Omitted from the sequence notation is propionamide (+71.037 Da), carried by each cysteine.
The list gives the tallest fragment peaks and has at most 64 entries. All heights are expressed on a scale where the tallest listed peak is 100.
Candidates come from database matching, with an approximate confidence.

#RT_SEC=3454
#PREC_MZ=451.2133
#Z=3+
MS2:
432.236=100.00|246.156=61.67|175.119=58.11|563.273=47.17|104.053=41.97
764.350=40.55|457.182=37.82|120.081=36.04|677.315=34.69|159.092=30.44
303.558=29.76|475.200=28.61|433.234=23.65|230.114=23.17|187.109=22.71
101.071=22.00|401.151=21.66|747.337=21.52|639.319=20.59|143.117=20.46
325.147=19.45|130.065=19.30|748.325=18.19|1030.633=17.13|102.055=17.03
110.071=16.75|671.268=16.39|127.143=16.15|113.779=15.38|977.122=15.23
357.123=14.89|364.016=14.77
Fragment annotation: 175.119 is y1+, 246.156 is y2+, 432.236 is y3+, 563.273 is y4+, 677.315 is y5+, 764.350 is y6+, 230.114 is b2+, 475.200 is b5+, 401.151 is b4-NH3+, 457.182 is b5-H2O+, 101.071 is a1+, 104.053 is imm(M), 159.092 is imm(W)
Interpretation: QTGMGISNMWAR
Probability: 99%
Next best: none close
Modified residues: none | Chemical formula: C56H90N18O17S2 | Monoisotopic mass: 1350.6173 Da | Precursor mass error: +0.6 ppm | Cleavages seen: 8 of 11 | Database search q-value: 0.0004 | Order taken from the database: Q1-T2, G3-G5

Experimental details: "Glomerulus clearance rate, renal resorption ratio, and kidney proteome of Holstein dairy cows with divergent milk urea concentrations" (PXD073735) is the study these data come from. The analysed material came from Bos taurus. The sample: strain: German Holstein; material: kidney cortex and medulla; medium: total mixed ration, 15% crude protein. Peptides were generated by digestion with trypsin. Instrument = Q Exactive HF.